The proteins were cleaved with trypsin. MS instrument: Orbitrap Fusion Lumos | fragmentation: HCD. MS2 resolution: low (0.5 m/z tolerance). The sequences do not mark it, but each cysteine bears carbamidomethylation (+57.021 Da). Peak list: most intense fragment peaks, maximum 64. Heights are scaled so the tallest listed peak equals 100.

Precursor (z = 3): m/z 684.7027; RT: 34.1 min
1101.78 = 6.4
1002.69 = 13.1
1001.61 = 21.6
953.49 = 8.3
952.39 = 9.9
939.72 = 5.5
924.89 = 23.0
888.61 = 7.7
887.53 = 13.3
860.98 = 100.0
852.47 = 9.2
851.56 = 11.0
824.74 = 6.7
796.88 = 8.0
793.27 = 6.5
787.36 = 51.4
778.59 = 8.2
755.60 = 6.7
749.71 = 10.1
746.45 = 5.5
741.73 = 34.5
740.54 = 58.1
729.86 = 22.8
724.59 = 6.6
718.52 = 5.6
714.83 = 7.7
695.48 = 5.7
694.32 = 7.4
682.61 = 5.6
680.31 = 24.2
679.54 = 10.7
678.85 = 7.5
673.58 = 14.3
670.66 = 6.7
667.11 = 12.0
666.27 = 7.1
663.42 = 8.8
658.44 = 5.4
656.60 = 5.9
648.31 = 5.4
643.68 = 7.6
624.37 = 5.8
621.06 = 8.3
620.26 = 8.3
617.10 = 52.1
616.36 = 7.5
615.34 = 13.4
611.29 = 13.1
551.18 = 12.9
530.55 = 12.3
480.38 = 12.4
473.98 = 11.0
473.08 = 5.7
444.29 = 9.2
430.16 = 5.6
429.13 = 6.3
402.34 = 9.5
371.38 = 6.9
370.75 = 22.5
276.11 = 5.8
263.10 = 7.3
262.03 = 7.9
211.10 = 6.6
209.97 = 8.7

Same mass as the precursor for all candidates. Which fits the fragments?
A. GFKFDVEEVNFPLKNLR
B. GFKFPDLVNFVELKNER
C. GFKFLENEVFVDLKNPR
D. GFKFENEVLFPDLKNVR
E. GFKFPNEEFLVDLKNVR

A, sequence GFKFDVEEVNFPLKNLR. The number of matched b and y ions is 19 for A, 8 for B, 6 for C, 7 for D and 5 for E.

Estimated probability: 99%
Peaks accounted for: 740.54: y(6), 617.10: y(15)+++, 787.36: y(13)++, 741.73: y(6) iso1, 680.31: y(11)++, 924.89: y(15)++, 729.86: y(12)++, 370.75: y(6)++, 1001.61: y(8), 615.34: y(10)++, 887.53: y(7), 1002.69: y(8) iso1, 551.18: y(9)++ or b(14)+++, 480.38: b(4), 530.55: y(4), 851.56: y(14)-H2O++, 952.39: b(8), 402.34: y(3), 444.29: y(7)++, 888.61: y(7) iso1, 678.85: parent-H2O+++, 694.32: b(6), 939.72: b(16)++